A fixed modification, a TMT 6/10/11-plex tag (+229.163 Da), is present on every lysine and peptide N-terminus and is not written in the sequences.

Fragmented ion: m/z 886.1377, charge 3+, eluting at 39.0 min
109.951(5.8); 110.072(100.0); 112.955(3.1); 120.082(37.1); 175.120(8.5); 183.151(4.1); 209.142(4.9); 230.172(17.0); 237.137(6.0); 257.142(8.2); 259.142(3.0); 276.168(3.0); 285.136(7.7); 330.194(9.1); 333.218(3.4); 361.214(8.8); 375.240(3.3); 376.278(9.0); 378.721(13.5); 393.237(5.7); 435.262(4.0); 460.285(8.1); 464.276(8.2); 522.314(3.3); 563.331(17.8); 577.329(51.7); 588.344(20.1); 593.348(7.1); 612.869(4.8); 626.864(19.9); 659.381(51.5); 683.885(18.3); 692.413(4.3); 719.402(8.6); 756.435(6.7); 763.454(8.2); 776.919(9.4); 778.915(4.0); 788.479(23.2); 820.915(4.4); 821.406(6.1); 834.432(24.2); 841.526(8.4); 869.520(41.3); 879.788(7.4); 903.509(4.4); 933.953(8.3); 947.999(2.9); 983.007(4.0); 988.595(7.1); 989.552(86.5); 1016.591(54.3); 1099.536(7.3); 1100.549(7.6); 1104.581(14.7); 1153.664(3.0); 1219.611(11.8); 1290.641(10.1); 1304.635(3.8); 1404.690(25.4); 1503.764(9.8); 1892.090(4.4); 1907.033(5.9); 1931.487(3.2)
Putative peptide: MVQAPIFHVNADDPEAVAFVTR (high)
Elemental formula: C117[13C]4H187N30[15N]O34S
Theoretical neutral mass: 2655.3682 Da
Precursor error: +8.7 ppm
Explained intensity: 81%
Backbone bonds with an ion: 20 of 21
Order not fixed by the main ion series: P14-E15
Peak assignments:
109.951(5.8) (?); 110.072(100.0) (imm H); 112.955(3.1) (?); 120.082(37.1) (imm F); 175.120(8.5) (y1); 183.151(4.1) (?); 209.142(4.9) (int. HV-CO); 230.172(17.0) (whole tag); 237.137(6.0) (int. HV); 257.142(8.2) (int. FH-CO); 259.142(3.0) (y2-NH3); 276.168(3.0) (y2); 285.136(7.7) (int. FH); 330.194(9.1) (?); 333.218(3.4) (a1); 361.214(8.8) (b1); 375.240(3.3) (y3); 376.278(9.0) (?); 378.721(13.5) (?); 393.237(5.7) (?); 435.262(4.0) (?); 460.285(8.1) (b2); 464.276(8.2) (?); 522.314(3.3) (y4); 563.331(17.8) (?); 577.329(51.7) (b8++); 588.344(20.1) (b3); 593.348(7.1) (y5); 612.869(4.8) (?); 626.864(19.9) (b9++); 659.381(51.5) (b4); 683.885(18.3) (b10++); 692.413(4.3) (y6); 719.402(8.6) (b11++); 756.435(6.7) (b5); 763.454(8.2) (y7); 776.919(9.4) (b12++); 778.915(4.0) (?); 788.479(23.2) (?); 820.915(4.4) (y15++); 821.406(6.1) (?); 834.432(24.2) (b13++); 841.526(8.4) (a6); 869.520(41.3) (b6); 879.788(7.4) (?); 903.509(4.4) (?); 933.953(8.3) (?); 947.999(2.9) (?); 983.007(4.0) (b16++); 988.595(7.1) (a7); 989.552(86.5) (y9); 1016.591(54.3) (b7); 1099.536(7.3) (?); 1100.549(7.6) (?); 1104.581(14.7) (y10); 1153.664(3.0) (?); 1219.611(11.8) (y11); 1290.641(10.1) (y12); 1304.635(3.8) (?); 1404.690(25.4) (y13); 1503.764(9.8) (y14); 1892.090(4.4) (?); 1907.033(5.9) (?); 1931.487(3.2) (?)

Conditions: Protein cleavage by trypsin. Method used for fragmentation: HCD.